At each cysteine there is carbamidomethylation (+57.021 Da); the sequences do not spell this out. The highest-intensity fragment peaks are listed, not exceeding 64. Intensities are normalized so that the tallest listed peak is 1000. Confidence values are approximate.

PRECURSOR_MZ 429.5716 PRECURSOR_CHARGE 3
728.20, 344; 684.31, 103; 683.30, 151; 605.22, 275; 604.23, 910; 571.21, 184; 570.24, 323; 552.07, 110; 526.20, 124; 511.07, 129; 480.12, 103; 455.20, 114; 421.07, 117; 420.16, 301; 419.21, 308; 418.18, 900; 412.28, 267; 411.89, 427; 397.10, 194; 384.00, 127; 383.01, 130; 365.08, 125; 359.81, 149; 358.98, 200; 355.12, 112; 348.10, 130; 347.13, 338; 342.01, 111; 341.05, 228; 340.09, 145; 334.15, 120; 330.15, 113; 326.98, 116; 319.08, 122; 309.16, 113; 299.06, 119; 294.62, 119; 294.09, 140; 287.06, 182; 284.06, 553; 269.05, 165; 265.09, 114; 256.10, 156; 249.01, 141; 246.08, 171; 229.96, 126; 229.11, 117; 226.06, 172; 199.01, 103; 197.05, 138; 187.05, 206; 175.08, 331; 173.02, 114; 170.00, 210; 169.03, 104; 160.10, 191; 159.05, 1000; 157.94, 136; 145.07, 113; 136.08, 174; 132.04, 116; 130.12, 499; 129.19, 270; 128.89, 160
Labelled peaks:
y_1 175.08
y_2-NH3 229.11
y_2 246.08
b_3 287.06
y_3-NH3 330.15
y_3 347.13
y_4 418.18
y_4 13C 419.21
b_5 570.24
y_5 604.23
y_5 13C 605.22
b_6 683.30
Shortlist:
1. SAKPWIWATAR [confident, 99%]
PTMs: none | Elemental formula: C61H91N17O14 | Intensity explained: 30% | Bond coverage: 7 of 10 | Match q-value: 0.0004 | Taxon: Trichodesmium erythraeum | Measured neutral mass: 1285.693 Da | Stretches of unproven order: S1-K3, P4-W5

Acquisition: Taxon: Trichodesmium erythraeum IMS101. The sample: strain: IMS101. Peptides were produced with trypsin as the protease. Spectra were acquired on Orbitrap Fusion. Fragment m/z values are accurate only to about 0.5.